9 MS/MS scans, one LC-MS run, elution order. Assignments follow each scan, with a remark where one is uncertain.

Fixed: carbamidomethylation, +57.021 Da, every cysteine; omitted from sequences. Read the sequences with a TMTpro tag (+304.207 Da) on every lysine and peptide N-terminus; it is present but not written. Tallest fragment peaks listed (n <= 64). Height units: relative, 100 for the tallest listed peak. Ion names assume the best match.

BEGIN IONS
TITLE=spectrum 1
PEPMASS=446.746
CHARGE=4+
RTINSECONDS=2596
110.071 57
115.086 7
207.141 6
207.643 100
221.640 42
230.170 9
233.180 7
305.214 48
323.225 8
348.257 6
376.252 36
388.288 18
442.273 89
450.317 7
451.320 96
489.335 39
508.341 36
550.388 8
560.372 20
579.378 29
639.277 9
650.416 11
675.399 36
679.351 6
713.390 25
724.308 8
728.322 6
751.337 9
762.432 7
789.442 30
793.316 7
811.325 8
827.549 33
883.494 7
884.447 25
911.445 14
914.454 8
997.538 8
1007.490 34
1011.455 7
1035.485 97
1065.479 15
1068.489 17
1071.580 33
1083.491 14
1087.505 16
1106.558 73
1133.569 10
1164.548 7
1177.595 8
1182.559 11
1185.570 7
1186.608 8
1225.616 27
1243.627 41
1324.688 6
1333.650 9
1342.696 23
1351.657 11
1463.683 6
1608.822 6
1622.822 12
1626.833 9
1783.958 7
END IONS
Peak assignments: none made
Top hit: unidentified

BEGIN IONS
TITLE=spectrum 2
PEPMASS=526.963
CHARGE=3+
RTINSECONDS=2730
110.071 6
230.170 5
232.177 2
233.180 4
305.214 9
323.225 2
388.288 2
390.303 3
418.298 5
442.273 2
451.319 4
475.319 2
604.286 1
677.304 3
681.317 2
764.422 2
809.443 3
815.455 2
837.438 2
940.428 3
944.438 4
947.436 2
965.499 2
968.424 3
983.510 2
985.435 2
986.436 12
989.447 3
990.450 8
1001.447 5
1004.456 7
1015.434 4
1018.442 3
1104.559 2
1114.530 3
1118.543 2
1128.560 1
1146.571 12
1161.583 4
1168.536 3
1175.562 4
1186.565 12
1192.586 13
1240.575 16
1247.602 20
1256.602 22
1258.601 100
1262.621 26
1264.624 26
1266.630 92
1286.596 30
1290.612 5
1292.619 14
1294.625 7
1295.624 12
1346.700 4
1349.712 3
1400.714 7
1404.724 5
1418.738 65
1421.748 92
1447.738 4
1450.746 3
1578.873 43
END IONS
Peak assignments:
y1: 451.319
y6: 1104.559
y7: 1161.583
b1: 418.298
b2: 475.319
b5: 837.438
b6: 965.499
b7: 1128.560
a1: 390.303
a5: 809.443
prec: 1578.873
intact tag: 305.214
Top hit: LGPNEQYK + a sodium ion in place of a proton (+21.982 Da) (site open) [0.40]

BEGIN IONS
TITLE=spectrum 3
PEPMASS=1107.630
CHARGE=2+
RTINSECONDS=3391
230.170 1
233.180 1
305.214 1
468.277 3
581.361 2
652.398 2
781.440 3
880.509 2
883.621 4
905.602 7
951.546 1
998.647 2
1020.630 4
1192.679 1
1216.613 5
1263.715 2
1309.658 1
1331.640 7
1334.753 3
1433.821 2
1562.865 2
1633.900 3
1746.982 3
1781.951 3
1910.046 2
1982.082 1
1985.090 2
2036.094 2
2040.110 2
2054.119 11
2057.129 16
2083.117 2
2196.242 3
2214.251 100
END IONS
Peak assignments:
y2: 883.621
y3: 998.647
y5: 1192.679
y6: 1263.715
y7: 1334.753
y8: 1433.821
y9: 1562.865
y10: 1633.900
y11: 1746.982
b1: 468.277
b2: 581.361
b3: 652.398
b4: 781.440
b5: 880.509
b6: 951.546
b9: 1216.613
b10: 1331.640
prec: 2214.251
intact tag: 305.214
Top hit: YLAEVAAGDDKK and a sodium ion in place of a proton (+21.982 Da), position not fixed by the fragments [0.90]
Source protein: 14-3-3 protein zeta/delta (Ywhaz, P63102)
Location: 128-139

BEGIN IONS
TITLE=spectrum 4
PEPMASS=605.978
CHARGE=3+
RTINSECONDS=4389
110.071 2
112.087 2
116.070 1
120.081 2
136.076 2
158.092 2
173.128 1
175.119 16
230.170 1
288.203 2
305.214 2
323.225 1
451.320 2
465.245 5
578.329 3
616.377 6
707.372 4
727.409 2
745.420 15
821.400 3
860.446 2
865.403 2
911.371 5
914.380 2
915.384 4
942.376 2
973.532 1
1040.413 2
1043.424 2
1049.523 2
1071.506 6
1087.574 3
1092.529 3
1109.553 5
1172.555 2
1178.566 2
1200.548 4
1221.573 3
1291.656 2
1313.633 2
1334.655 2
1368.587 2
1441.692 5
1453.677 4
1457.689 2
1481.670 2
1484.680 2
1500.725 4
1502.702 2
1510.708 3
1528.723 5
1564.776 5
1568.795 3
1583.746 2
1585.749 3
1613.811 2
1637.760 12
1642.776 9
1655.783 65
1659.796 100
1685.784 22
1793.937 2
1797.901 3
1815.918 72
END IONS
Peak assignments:
y1: 175.119
y2: 288.203
y5: 616.377
y6: 745.420
y7: 860.446
y8: 973.532
y9: 1087.574
b1: 465.245
b2: 578.329
b6: 1071.506
b7: 1200.548
b8: 1313.633
b9: 1441.692
b10: 1528.723
y1-NH3: 158.092
y6-H2O: 727.409
y10-NH3: 1221.573
y11-NH3: 1334.655
b10-H2O: 1510.708
a7: 1172.555
a10: 1500.725
prec: 1815.918
imm R-NH3: 112.087
intact tag: 305.214
Top hit: CIENLDELQSLR and a sodium ion in place of a proton (+21.982 Da), position not fixed by the fragments [0.90]

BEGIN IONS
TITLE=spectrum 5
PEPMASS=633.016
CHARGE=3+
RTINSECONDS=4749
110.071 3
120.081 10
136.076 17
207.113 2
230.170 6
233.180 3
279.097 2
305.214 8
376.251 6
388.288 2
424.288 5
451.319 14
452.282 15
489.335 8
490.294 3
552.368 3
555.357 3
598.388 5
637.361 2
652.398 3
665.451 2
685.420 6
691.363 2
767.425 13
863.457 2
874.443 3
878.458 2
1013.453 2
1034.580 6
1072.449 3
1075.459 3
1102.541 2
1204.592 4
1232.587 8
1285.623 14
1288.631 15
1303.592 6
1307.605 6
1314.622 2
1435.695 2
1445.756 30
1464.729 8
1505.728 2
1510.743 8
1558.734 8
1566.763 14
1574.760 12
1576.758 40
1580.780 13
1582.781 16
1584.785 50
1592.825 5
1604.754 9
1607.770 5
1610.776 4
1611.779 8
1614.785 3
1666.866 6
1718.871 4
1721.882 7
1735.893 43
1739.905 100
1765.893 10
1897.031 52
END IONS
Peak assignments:
y1: 451.319
y2: 552.368
y3: 665.451
y6: 1034.580
y10: 1445.756
b1: 452.282
b5: 863.457
b8: 1232.587
a1: 424.288
a8: 1204.592
prec: 1897.031
imm F: 120.081
intact tag: 305.214
Top hit: FPNAEFAEITK, carrying a sodium ion in place of a proton (+21.982 Da) at an undetermined site [0.40]

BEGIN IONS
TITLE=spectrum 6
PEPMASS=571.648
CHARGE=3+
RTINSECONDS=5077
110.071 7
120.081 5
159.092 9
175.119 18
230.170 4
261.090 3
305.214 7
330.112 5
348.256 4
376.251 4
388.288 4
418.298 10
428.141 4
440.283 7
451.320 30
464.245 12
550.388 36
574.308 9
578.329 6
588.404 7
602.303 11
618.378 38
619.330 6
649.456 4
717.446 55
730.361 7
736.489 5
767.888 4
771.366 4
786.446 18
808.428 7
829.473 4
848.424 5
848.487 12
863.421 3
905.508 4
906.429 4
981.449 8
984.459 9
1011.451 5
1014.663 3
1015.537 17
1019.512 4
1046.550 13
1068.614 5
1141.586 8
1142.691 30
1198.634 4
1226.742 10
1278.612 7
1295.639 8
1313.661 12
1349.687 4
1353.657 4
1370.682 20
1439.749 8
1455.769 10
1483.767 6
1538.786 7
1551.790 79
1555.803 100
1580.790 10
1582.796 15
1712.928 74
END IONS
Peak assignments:
y1: 175.119
y7: 786.446
y11: 1295.639
b1: 418.298
b2: 578.329
b7: 1141.586
b10: 1439.749
y8-NH3: 906.429
y9-NH3: 1019.512
y11-NH3: 1278.612
prec: 1712.928
intact tag: 305.214
Top hit: ICVLDVDLQGVR with a sodium ion in place of a proton (+21.982 Da); the site is not settled [0.40]

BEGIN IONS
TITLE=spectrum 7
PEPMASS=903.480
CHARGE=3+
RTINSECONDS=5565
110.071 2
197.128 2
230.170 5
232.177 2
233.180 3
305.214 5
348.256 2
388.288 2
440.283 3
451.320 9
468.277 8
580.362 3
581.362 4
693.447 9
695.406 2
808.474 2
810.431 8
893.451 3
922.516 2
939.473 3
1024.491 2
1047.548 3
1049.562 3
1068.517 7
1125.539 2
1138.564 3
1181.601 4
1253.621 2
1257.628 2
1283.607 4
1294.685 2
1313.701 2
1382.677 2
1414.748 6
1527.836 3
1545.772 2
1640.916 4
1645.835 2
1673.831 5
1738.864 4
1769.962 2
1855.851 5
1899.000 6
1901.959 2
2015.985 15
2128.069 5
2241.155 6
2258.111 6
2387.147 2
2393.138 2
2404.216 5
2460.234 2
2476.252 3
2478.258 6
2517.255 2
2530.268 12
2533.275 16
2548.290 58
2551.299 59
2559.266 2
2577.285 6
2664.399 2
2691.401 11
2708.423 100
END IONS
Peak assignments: none made
Top hit: no confident match

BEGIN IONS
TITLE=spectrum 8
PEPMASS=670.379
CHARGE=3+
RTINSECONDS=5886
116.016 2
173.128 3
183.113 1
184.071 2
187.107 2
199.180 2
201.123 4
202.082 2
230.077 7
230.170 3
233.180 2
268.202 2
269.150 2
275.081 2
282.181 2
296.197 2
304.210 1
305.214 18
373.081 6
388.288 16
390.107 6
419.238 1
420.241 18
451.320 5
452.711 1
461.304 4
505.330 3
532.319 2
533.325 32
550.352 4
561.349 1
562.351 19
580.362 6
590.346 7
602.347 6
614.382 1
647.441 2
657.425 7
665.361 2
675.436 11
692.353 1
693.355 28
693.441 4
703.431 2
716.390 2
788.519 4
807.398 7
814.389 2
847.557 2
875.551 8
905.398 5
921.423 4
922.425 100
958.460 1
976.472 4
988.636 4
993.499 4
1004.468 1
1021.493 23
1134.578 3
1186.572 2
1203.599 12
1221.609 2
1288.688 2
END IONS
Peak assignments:
y1: 451.320
y2: 562.351
y3: 675.436
y4: 788.519
y5: 875.551
y6: 988.636
b1: 420.241
b2: 533.325
b3: 693.355
b4: 807.398
b5: 922.425
b6: 1021.493
b7: 1134.578
b8: 1221.609
y3-H2O: 657.425
b5-NH3: 905.398
b6-NH3: 1004.468
b8-H2O: 1203.599
a2: 505.330
a3: 665.361
a6: 993.499
internal LS-CO: 173.128
internal LS-H2O: 183.113
internal LS: 201.123
internal ND-CO: 202.082
internal ND: 230.077
internal CN: 275.081
internal CND: 390.107
intact tag: 305.214
Top hit: DICNDVLSLLE(-18.01)K [0.65] / DICNDVLS(-18.01)LLEK [0.10]

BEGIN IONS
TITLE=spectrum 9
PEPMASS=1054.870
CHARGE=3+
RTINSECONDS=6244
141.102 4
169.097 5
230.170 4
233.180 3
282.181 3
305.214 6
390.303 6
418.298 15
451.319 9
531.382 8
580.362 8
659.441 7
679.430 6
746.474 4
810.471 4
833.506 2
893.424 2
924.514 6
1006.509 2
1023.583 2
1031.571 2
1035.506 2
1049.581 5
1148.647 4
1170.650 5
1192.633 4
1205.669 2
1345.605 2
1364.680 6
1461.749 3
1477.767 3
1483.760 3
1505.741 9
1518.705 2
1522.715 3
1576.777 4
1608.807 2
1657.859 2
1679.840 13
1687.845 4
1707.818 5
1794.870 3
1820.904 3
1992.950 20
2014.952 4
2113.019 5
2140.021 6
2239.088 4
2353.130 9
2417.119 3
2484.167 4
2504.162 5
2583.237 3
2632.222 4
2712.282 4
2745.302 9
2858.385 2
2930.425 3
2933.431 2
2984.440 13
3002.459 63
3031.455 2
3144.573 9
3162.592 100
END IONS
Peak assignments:
y1: 451.319
y2: 580.362
y3: 679.430
y4: 810.471
y5: 924.514
y6: 1023.583
y7: 1170.650
y12: 1657.859
y13: 1794.870
y15: 2014.952
y19: 2417.119
y20: 2504.162
y21: 2632.222
y22: 2745.302
b1: 418.298
b2: 531.382
b3: 659.441
b4: 746.474
b5: 833.506
b7: 1049.581
b8: 1148.647
b9: 1205.669
b11: 1505.741
b12: 1576.777
b13: 1707.818
b14: 1820.904
b16: 1992.950
b17: 2140.021
b18: 2239.088
b19: 2353.130
b20: 2484.167
b21: 2583.237
b22: 2712.282
b7-H2O: 1031.571
a1: 390.303
prec: 3162.592
intact tag: 305.214
Top hit: ILQSSSEVGYDAMLGDFVNMVEK with a sodium ion in place of a proton (+21.982 Da); the site is not settled [0.90]

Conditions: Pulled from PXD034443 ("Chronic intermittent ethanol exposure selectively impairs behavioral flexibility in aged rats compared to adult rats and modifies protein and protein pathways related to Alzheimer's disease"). Organism of origin: Rattus norvegicus. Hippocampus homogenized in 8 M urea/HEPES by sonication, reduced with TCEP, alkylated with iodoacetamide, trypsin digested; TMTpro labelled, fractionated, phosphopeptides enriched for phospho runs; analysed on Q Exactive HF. Sample details: material: hippocampus; time: aged (70 weeks old at start); tmt mix: ethanol gavage and water gavage rats; fraction: 17. The sample was digested using trypsin. Spectra were acquired on Q Exactive HF.